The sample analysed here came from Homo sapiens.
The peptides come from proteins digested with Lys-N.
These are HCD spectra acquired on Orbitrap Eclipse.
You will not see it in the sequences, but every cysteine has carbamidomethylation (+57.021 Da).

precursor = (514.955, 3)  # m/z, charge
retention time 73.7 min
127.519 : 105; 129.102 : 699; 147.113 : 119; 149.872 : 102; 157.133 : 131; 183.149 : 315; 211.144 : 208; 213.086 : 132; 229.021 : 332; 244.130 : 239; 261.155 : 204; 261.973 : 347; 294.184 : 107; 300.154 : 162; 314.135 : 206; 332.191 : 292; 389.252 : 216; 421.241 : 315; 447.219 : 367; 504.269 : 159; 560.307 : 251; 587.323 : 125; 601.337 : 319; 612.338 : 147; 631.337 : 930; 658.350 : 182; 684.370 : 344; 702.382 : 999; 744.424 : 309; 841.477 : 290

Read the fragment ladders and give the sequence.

The precursor at m/z 514.955, charge 3+, has a neutral mass of 1541.843 Da.

Reading the y ions from the C-terminus, with water plus a proton (19.018) as the start:
y1 147.113: +128.095 = K
y2 261.155: +114.042 = N
y3 332.191: +71.036 = A
y4 447.219: +115.028 = D
y5 560.307: +113.088 = L/I
y6 631.337: +71.030 = A
y7 744.424: +113.087 = L/I
y8 841.477: +97.053 = P
Spacing between the final y ion and MH+: 701.37 = a gap of unknown composition

b ions: N-terminus first, starting mass one proton (1.007):
b? 389.252: +388.245 = a gap of unknown composition
b? 601.337: +212.085 = a gap that could be D + P
b? 702.382: +101.045 = T

So far the sequence reads <gap 388.245><gap 212.085>TPLALDANK, with masses in place of the unread parts. Any L could be I.

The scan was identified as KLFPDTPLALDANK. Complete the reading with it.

The gap of 388.245 is KLF, calculated 388.247.
The gap of 212.085 is PD, calculated 212.080.
Total: 1541.845 Da calculated, 1541.843 Da from the precursor.

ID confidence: near certain
Interpreted peaks:
mz,ion
129.102,y1-H2O
147.113,y1
183.149,PL-CO internal
211.144,PL internal
213.086,PD internal
244.130,y2-NH3
261.155,y2
300.154,ALD internal
314.135,PDT internal
332.191,y3
389.252,b3
421.241,y8++
447.219,y4
560.307,y5
601.337,b5
631.337,y6
684.370,b6-H2O
702.382,b6
744.424,y7
841.477,y8